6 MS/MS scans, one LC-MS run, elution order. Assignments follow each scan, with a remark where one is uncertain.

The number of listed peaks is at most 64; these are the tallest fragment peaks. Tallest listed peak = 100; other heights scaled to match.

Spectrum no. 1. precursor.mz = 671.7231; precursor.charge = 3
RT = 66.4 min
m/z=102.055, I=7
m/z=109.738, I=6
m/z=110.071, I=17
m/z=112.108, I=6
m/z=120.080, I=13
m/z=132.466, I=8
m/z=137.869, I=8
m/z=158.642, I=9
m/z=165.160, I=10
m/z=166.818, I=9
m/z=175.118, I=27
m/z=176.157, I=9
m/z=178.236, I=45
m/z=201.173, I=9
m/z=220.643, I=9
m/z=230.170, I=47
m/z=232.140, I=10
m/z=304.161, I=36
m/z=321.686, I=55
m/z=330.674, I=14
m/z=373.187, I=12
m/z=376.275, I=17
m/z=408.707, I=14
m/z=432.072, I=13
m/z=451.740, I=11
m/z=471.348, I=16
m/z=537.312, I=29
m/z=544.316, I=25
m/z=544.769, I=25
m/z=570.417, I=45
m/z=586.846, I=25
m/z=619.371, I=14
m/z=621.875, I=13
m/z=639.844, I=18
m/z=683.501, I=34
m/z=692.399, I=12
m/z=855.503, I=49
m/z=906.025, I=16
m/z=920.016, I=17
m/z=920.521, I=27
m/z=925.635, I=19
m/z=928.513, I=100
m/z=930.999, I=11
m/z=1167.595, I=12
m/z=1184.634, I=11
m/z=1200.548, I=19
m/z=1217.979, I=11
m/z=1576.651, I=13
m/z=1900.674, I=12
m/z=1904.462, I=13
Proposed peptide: K[+229.1629]LVILEGELERAEER - 75%; [+229.1629]-KLVILEGELERAEER - 20%
Positional isomers that this scan does not fully resolve.
Taxon: Felis catus
Assigned peaks (best match): [(855.50, "b13^2"), (230.17, "tag ion"), (570.42, "b3"), (304.16, "y2"), (683.50, "b4"), (920.52, "b14^2 M+1"), (175.12, "y1"), (544.77, "y9^2"), (925.64, "b6"), (1200.55, "y10-NH3"), (920.02, "b14^2"), (471.35, "b2"), (330.67, "y5^2"), (451.74, "y7^2"), (102.06, "imm E")]

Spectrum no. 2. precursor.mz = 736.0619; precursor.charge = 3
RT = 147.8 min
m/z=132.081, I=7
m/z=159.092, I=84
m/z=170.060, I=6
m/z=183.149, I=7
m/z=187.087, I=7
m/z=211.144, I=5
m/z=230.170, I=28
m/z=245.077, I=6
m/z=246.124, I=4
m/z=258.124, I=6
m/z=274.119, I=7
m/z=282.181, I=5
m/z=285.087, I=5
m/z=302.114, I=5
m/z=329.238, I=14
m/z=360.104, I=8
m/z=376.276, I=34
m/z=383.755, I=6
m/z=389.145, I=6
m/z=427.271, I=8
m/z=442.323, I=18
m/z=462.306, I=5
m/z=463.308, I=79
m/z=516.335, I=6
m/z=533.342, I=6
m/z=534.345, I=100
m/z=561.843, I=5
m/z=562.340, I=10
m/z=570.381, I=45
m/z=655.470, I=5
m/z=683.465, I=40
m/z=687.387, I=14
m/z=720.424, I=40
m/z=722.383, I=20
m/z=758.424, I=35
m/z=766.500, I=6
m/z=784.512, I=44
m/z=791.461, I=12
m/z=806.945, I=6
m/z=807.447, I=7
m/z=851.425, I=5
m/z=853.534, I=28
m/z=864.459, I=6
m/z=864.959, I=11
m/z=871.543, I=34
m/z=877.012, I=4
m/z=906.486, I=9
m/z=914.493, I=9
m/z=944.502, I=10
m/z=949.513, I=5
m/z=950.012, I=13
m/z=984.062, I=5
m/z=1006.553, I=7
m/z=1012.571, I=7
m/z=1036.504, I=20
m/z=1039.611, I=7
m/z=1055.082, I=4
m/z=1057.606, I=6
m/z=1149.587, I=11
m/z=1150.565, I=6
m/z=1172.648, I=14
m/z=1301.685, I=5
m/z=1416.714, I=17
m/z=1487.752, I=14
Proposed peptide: [+229.1629]-ASVAEAWLLGQEPYLSSR - 85%
Elemental formula: C97[13C]4H157N24[15N]O30
Mass error: +0.3 ppm
Taxon: Felis catus
Specificity: one end was not made by the enzyme
Assigned peaks: [(159.09, "imm W"), (758.42, "b6"), (230.17, "tag ion"), (1036.50, "y9"), (722.38, "y6"), (687.39, "b5"), (1149.59, "y10"), (944.50, "b7"), (851.43, "y7")]

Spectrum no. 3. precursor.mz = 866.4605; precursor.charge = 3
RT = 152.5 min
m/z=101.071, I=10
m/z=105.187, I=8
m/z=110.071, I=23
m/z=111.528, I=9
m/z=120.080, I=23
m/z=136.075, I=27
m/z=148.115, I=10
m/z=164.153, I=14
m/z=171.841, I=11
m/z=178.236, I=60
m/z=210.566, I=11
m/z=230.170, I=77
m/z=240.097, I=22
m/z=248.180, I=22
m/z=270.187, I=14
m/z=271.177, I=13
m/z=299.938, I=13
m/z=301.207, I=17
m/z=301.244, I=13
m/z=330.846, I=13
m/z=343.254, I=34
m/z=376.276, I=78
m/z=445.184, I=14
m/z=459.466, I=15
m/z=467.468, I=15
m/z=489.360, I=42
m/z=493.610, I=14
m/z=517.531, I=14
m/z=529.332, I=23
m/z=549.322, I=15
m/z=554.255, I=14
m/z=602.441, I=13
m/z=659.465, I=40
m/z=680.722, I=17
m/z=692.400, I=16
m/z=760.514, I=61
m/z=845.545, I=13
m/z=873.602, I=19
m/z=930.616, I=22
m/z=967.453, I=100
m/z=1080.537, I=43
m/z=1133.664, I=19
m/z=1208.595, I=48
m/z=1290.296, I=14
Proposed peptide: [+229.1629]-LWYC[+57.0215]DLQQESN[+0.9840]GITGILK[+229.1629] - 85%
Elemental formula: C111[13C]8H187N25[15N]2O35S
Mass error: -0.6 ppm
Taxon: Felis catus
Assigned peaks: [(967.45, "b5"), (376.28, "y1"), (230.17, "tag ion"), (760.51, "y5"), (1208.60, "b7"), (1080.54, "b6"), (489.36, "y2"), (659.47, "y4"), (343.25, "b1"), (136.08, "imm Y"), (529.33, "b2"), (930.62, "y7"), (873.60, "y6"), (692.40, "b3"), (602.44, "y3"), (101.07, "imm Q")]

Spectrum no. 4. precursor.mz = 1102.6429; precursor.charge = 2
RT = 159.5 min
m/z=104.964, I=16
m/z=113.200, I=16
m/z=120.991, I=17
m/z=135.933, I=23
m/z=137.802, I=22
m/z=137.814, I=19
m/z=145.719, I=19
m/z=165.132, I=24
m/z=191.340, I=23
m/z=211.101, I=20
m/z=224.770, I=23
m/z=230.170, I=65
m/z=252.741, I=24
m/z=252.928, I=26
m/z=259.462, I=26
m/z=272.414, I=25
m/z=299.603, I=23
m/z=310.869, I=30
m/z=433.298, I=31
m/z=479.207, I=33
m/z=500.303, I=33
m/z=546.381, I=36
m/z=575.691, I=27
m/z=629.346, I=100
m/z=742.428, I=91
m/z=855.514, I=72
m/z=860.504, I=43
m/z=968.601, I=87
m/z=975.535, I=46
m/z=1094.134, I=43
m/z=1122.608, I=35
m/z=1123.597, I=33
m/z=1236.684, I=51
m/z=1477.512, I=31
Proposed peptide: [+229.1629]-NGVEILLLFDAENLGK[+229.1629] as its M+1 isotope - 99%
Elemental formula: C95[13C]8H169N21[15N]2O29
Taxon: Felis catus
Assigned peaks: [(629.35, "b4"), (742.43, "b5"), (968.60, "b7"), (855.51, "b6"), (230.17, "tag ion"), (975.54, "y7"), (860.50, "y6"), (546.38, "y3"), (1122.61, "y8"), (500.30, "b3"), (433.30, "y2")]

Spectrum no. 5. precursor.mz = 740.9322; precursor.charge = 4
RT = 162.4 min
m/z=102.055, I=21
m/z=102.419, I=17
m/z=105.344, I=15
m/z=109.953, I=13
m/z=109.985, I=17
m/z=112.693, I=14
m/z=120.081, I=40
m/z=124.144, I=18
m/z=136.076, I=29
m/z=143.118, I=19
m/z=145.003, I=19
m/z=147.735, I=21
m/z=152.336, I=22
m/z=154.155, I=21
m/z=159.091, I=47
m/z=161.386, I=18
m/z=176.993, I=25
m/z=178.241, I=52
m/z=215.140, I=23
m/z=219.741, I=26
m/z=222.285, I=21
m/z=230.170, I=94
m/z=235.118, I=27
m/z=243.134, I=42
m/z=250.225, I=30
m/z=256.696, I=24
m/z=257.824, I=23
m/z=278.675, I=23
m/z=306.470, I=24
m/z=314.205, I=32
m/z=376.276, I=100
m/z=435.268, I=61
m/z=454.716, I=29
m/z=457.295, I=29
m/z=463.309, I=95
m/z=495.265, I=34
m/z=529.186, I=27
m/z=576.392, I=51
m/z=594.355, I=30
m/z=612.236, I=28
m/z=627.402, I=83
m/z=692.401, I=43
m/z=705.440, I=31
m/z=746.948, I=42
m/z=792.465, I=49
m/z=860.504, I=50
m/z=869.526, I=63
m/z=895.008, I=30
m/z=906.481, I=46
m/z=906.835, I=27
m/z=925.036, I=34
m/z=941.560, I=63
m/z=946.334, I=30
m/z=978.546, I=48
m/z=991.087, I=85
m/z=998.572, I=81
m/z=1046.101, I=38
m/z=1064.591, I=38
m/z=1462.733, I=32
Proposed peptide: [+229.1629]-VQVALEELQDLK[+229.1629]GVWSELSK[+229.1629] as its M+2 isotope - 98%
Elemental formula: C126[13C]12H227N28[15N]3O39
Taxon: Felis catus
Assigned peaks: [(376.28, "y1"), (463.31, "y2"), (230.17, "tag ion"), (991.09, "b14^2"), (627.40, "b4"), (998.57, "b7"), (869.53, "b6"), (941.56, "b13^2"), (576.39, "y3"), (860.50, "y11^2"), (792.47, "y5"), (978.55, "y6"), (159.09, "imm W"), (705.44, "y4"), (457.30, "b2"), (102.06, "imm E")]

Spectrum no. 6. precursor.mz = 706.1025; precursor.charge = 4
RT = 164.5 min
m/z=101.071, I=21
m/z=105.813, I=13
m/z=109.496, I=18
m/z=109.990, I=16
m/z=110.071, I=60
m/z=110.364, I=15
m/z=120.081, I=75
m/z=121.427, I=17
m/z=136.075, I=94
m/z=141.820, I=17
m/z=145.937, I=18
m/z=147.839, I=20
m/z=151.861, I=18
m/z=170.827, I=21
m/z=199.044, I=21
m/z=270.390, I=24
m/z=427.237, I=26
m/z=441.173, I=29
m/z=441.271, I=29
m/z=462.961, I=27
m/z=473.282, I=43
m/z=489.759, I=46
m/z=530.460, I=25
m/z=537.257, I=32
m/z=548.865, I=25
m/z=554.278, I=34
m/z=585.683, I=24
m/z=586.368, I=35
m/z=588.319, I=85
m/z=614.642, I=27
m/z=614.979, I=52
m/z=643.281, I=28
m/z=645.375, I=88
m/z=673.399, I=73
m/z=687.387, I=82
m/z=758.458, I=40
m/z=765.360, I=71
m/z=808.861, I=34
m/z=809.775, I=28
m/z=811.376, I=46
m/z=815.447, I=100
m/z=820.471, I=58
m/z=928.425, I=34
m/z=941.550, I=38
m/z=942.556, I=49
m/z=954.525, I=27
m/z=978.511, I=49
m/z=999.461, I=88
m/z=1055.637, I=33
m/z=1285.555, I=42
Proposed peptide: [+229.1629]-EQTVQYILTMVDDMLQENHQR as its M+1 isotope - 90%
Elemental formula: C117[13C]4H195N32[15N]O40S2
Taxon: Felis catus
Assigned peaks: [(815.45, "b5"), (136.08, "imm Y"), (588.32, "b3"), (687.39, "b4"), (110.07, "imm H"), (978.51, "b6"), (811.38, "y6"), (1285.56, "y10"), (554.28, "y4"), (808.86, "y13^2"), (537.26, "y4-NH3"), (643.28, "y10^2"), (101.07, "imm Q")]

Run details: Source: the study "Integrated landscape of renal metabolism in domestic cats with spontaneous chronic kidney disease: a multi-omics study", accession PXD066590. The material is from Felis catus. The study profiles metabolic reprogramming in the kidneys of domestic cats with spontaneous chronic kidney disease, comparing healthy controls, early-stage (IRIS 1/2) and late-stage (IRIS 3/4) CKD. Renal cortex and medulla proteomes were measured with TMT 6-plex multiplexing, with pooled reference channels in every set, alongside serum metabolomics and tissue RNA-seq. Experimental condition: material: kidney medulla. The peptides come from proteins digested with trypsin. For these measurements the instrument was Orbitrap Fusion Lumos.